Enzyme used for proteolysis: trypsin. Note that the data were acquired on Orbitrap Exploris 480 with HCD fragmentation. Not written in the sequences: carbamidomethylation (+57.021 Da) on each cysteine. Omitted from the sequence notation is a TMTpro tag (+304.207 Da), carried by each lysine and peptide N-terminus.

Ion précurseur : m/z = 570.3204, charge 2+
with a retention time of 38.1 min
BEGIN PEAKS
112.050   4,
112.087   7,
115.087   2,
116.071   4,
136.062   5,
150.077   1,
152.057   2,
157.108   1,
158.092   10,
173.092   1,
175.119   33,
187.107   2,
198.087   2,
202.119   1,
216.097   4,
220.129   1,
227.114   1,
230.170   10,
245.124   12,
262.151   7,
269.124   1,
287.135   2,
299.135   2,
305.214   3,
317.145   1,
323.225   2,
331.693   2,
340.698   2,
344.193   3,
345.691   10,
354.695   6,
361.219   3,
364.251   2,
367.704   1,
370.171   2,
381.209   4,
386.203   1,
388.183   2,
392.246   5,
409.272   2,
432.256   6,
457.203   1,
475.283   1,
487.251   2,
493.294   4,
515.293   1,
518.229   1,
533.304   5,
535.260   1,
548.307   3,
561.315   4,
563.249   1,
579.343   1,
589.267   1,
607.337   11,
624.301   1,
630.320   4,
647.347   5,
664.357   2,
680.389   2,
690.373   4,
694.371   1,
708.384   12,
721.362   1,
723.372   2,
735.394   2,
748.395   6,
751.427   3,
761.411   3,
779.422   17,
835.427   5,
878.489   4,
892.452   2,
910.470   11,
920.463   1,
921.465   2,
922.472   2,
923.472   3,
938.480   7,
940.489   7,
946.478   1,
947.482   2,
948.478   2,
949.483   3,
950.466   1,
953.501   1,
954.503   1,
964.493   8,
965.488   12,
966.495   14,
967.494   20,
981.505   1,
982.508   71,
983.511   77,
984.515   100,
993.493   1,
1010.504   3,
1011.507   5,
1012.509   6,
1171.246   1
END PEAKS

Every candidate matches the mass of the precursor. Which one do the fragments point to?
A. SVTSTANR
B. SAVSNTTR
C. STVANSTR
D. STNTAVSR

Chosen: D (STNTAVSR).

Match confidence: near certain, 99%
Labelled peaks: y1 (175.119), b5 (779.422), b4 (708.384), y2-NH3 (245.124), b3 (607.337), y1-NH3 (158.092), y2 (262.151), imm. R-NH3 (112.087), y4 (432.256), y7 (748.395), b1 (392.246), y5 (533.304), y6 (647.347), p-H2O++ (561.315), y6-NH3 (630.320), b6 (878.489), b4-H2O (690.373), b2 (493.294), y3-NH3 (344.193), a5 (751.427), tag ion (305.214), y3 (361.219), b5-H2O (761.411), a4 (680.389), int(NTA) (287.135), a1 (364.251), int(TNT-H2O) (299.135), int(TNTA) (388.183), int(TNT) (317.145), b2-H2O (475.283), y1-H2O (157.108), a3 (579.343), int(NTAV) (386.203), int(NTA-H2O) (269.124), y5-H2O (515.293)